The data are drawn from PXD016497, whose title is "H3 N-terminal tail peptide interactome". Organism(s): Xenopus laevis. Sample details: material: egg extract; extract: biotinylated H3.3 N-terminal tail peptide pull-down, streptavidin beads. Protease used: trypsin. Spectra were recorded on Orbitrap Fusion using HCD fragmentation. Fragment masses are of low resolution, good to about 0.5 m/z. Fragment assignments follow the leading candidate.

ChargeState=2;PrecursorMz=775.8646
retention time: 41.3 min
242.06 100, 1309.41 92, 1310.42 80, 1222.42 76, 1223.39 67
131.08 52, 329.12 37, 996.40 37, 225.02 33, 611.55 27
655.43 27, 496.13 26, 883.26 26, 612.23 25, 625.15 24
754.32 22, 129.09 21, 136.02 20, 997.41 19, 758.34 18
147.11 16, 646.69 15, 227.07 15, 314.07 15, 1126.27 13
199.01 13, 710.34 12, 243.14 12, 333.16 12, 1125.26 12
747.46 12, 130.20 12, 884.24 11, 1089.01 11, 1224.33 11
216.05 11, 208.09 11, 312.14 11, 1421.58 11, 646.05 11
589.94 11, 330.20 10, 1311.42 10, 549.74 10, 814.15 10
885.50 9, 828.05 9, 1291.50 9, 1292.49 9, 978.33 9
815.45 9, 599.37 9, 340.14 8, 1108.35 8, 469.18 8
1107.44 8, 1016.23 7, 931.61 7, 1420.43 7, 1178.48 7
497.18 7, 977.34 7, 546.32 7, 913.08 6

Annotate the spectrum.
147.11: y1; 333.16: y3; 496.13: y4; 625.15: y5; 754.32: y6; 883.26: y7; 996.40: y8; 1125.26: y9; 1222.42: y10; 612.23: y10++; 1309.41: y11; 655.43: y11++; 242.06: b2; 329.12: b3; 129.09: y1-H2O; 978.33: y8-H2O; 1107.44: y9-H2O; 1108.35: y9-NH3; 1291.50: y11-H2O; 1420.43: y12-NH3; 710.34: y12-H2O++; 225.02: b2-NH3; 312.14: b3-NH3; 136.02: imm. Y; 497.18: y4 isotope; 884.24: y7 isotope; 997.41: y8 isotope; 1223.39: y10 isotope; 1310.42: y11 isotope

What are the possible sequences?
LQSPELEEEYGEK
Confidence in the match: 99%

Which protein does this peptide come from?
Methionine aminopeptidase 2 (METAP2, A0A974DBE3), residues 8 to 20.

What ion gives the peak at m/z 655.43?
The ion y11++ gives the peak at m/z 655.43; it corresponds to the last 11 residues (SPELEEEYGEK), charge 2+.